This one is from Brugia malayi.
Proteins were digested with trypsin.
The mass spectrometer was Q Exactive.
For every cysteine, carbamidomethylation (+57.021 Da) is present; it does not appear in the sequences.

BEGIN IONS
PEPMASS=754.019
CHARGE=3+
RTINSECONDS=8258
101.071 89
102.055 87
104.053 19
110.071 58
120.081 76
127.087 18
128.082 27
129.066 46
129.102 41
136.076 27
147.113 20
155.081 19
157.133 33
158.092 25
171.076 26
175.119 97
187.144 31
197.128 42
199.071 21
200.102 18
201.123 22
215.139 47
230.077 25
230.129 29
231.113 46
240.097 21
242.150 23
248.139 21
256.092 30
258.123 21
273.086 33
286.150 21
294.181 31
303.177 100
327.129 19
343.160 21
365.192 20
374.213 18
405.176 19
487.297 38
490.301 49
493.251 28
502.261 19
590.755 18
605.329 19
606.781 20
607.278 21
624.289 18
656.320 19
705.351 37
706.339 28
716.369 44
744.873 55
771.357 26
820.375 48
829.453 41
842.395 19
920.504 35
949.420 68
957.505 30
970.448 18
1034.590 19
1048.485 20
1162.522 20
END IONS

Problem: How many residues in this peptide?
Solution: Residue count: 19.

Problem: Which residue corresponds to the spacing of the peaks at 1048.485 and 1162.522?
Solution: Delta = 114.037; match: asparagine (N) (residue mass 114.043).

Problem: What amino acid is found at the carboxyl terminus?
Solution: R, that is, arginine.

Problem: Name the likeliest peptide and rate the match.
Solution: INHQMFAQQNVEDSLSDQR
Assignment confidence: almost certain, 99%

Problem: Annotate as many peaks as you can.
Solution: 101.071 Imm-Q, 102.055 Imm-E, 104.053 Imm-M, 110.071 Imm-H, 120.081 Imm-F, 158.092 y1-NH3+, 175.119 y1+, 286.150 y2-NH3+, 303.177 y2+, 343.160 internal NVE, 365.192 b3+, 493.251 b4+, 606.781 b10++, 607.278 b10++ M+1, 624.289 b5+, 656.320 b11++, 705.351 y6+, 771.357 b6+, 820.375 y7+, 842.395 b7+, 949.420 y8+, 970.448 b8+, 1048.485 y9+, 1162.522 y10+

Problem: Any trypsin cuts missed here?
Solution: No.